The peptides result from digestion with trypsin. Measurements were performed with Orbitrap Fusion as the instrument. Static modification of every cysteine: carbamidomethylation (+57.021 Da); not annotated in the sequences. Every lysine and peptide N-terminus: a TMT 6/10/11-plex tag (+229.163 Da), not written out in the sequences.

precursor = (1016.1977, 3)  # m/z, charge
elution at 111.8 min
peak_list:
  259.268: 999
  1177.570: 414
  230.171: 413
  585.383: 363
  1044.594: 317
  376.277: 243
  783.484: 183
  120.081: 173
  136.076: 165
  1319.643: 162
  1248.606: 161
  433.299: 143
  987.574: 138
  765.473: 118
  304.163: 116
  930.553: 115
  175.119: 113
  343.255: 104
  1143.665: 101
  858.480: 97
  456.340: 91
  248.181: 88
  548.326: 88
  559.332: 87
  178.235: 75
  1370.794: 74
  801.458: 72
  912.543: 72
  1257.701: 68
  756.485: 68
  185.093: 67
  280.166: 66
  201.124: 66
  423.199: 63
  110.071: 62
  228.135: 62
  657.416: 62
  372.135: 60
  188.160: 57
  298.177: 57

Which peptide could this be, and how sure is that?
1) LLEPTFGGVNLEDIAAPNCFIIEER	0.99

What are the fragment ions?
120.081 (immonium F), 175.119 (y1), 228.135 (int(NL)), 230.171 (intact tag), 304.163 (y2), 343.255 (b1), 372.135 (int(PNC)), 456.340 (b2), 585.383 (b3), 765.473 (b5-H2O), 783.484 (b5), 912.543 (b6-H2O), 930.553 (b6), 987.574 (b7), 1044.594 (b8), 1143.665 (b9), 1177.570 (y9), 1248.606 (y10), 1257.701 (b10), 1319.643 (y11), 1370.794 (b11)

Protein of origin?
Bifunctional malic/malolactic enzyme (ytsJ, O34962), residues 122 to 146.

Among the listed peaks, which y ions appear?
y1, y2, y9, y10 and y11.